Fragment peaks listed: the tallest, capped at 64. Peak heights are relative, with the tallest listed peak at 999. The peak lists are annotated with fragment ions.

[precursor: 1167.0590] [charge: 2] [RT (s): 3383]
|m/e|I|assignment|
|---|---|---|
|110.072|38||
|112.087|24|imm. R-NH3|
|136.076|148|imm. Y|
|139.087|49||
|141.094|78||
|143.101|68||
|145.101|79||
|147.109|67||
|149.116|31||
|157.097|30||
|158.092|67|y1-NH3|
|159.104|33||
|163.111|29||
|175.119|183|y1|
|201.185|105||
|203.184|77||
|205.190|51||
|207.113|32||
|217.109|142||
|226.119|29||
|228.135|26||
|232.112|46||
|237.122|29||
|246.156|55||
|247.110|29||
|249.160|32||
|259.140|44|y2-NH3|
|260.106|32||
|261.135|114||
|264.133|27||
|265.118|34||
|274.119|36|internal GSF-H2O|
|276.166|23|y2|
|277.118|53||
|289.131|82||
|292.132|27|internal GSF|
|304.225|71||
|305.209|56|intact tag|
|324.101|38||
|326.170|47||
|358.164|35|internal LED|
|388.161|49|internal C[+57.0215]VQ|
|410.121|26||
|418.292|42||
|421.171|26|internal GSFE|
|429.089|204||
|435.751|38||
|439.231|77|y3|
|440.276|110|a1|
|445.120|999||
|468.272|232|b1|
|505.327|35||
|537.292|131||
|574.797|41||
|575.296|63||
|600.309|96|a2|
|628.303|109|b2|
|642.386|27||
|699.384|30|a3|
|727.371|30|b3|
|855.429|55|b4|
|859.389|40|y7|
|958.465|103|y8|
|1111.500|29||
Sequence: [+304.2054]-YC[+57.0215]VQYLEDVGSFEYTR, 99%
PTMs: an iTRAQ 8-plex tag on the N-terminus and carbamidomethylation on C2
Elemental formula: C98[13C]7H153N24[15N]O33S
Share of listed intensity explained: 33%
Bonds covered: 9 of 15
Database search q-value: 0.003

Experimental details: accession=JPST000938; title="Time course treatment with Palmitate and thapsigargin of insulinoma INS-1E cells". Organism of origin: Rattus rattus. The sample: material: INS-1E insulinoma cells; strain: INS-1E. The proteins underwent trypsin digestion. These are HCD spectra acquired on LTQ Orbitrap Velos.